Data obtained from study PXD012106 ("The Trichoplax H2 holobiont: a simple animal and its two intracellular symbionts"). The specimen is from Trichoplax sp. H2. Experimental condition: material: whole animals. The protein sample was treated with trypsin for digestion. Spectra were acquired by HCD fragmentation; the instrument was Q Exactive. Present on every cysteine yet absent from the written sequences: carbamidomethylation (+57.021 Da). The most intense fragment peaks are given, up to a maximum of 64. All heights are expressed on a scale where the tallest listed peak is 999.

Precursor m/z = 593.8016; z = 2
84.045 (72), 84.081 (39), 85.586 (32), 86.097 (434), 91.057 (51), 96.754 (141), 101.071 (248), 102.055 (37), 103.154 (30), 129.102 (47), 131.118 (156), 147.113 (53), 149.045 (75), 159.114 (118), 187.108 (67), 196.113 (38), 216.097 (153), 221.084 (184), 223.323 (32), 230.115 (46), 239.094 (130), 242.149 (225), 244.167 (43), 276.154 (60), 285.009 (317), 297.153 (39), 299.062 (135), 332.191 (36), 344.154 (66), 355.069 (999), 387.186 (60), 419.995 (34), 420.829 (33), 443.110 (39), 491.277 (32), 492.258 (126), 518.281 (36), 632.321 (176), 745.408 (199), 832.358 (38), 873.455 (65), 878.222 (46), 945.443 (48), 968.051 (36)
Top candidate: LQLDTEENPK, 90%
Mods: none | Chemical formula: C50H83N13O20 | Calculated monoisotopic mass: 1185.5877 Da | Explained intensity: 25% | Bonds covered: 4 of 9 | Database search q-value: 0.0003 | Source protein: CARD domain-containing protein (TRIADDRAFT_59577, B3S616) | Location: 93-102 | Neutral mass: 1185.589 Da | Stretches of unproven order: L1-Q2, D4-N8
Fragment ions:
E-18 immonium	84.045
K-17 immonium	84.081
L/I immonium	86.097
Q immonium	101.071
E immonium	102.055
y1-18	129.102
y1	147.113
b2	242.149
y2	244.167
y7	832.358
y8	945.443